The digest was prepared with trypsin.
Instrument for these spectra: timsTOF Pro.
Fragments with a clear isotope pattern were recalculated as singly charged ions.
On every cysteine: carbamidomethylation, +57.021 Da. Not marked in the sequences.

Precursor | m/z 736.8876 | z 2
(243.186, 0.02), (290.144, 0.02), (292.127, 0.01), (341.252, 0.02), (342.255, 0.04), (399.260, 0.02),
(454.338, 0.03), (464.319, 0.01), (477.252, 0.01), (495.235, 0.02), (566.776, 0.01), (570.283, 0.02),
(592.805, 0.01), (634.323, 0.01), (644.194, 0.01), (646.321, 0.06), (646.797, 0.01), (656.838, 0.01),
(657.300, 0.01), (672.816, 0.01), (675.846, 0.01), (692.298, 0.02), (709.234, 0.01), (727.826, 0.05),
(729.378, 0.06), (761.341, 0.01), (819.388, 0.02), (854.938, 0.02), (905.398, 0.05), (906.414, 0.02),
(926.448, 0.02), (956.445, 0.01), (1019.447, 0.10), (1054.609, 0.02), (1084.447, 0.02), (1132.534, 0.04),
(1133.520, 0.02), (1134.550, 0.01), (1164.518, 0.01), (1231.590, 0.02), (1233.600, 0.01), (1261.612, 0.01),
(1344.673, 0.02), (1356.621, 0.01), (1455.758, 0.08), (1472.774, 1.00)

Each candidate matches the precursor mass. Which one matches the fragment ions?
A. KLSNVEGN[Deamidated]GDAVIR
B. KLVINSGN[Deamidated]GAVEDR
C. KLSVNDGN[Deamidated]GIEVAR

The answer is B. b and y ions matched in the spectrum: 2 for A, 12 for B and 2 for C.

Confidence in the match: high
Fragment annotation: 290.144 y2+, 341.252 b3+, 454.338 b4+, 566.776 y11++, 646.321 y6+, 761.341 y7+, 905.398 y9+, 1019.447 y10+, 1054.609 b11+, 1132.534 y11+, 1231.590 y12+, 1344.673 y13+, 1472.774 p+